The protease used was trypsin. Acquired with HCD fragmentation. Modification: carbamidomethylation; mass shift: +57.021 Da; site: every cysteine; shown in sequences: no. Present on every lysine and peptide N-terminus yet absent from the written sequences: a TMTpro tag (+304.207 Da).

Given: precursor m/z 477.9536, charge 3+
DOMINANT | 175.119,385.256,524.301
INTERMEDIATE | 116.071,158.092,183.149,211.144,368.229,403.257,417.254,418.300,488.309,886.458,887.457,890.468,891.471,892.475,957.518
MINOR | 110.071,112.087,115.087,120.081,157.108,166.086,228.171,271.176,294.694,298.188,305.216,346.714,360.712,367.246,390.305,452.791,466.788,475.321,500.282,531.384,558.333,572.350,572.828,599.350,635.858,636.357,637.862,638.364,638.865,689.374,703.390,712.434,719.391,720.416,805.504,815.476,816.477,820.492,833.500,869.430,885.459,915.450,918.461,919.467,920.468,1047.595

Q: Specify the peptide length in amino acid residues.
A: Length: 10 residues.

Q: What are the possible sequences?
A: R[Methyl]GGMIVDPLR (0.90)

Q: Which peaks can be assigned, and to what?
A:
175.119 → y1 +R
385.256 → y3 +PL
500.282 → y4 +D
599.350 → y5 +V
712.434 → y6 +I
957.518 → y9 +GGM
720.416 → b4
360.712 → b4++
833.500 → b5 +I
417.254 → b5++
466.788 → b6++ +V
1047.595 → b7 +D
524.301 → b7++
572.828 → b8++ +P
157.108 → y1-H2O
158.092 → y1-NH3
271.176 → y2-NH3
367.246 → y3-H2O
368.229 → y3-NH3
572.350 → b3-NH3
703.390 → b4-NH3
816.477 → b5-NH3
805.504 → a5
183.149 → int(PL-CO)
211.144 → int(PL)
112.087 → R-NH3 immonium
305.216 → cleaved tag

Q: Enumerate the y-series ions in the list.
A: y1, y3, y4, y5, y6 and y9.

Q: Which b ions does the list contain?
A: b4, b5, b6, b7 and b8.

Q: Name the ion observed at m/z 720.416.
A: The m/z 720.416 peak is b4, meaning the first 4 residues (RGGM), charge 1+.

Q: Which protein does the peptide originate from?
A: Proteasome inhibitor PI31 subunit (PSMF1, Q92530), residues 205 to 214.